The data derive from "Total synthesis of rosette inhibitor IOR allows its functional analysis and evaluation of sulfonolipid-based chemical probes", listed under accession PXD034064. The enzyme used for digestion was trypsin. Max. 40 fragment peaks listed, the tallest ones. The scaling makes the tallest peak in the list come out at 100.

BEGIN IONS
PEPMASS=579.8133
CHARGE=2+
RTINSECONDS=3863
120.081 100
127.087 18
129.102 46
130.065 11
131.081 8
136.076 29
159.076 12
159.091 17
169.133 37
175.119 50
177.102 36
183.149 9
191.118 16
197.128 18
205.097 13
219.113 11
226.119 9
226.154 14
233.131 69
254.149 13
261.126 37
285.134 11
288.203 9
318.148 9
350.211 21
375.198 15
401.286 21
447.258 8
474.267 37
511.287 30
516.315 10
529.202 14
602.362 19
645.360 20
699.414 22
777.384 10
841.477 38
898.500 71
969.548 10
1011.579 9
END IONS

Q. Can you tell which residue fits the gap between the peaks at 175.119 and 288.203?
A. The gap comes to 113.084. The residue that fits is leucine or isoleucine (L/I), residue mass 113.084.

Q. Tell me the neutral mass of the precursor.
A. The value is 1157.612 Da, the product of (m/z − 1.00728) and 2.

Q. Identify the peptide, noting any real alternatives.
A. M(+15.99)LGPVEDILR, 99%

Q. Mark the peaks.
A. [(898.500, "y8"), (233.131, "a2"), (175.119, "y1"), (841.477, "y7"), (261.126, "b2"), (401.286, "y3"), (645.360, "y5"), (197.128, "b2-CH4SO"), (254.149, "b3-CH4SO"), (516.315, "y4"), (318.148, "b3"), (1011.579, "y9"), (288.203, "y2")]

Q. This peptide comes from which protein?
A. cAMP-dependent protein kinase regulatory subunit (PTSG_10226, F2UQN9, Salpingoeca rosetta), residues 350 to 359.

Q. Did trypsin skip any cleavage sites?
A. Missed cleavages: none.

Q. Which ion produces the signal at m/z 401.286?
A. m/z 401.286 is due to y3, that is, the last 3 residues (ILR), charge 1+.

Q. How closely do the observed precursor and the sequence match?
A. Calculated m/z 579.8130 implies an error of +0.5 ppm.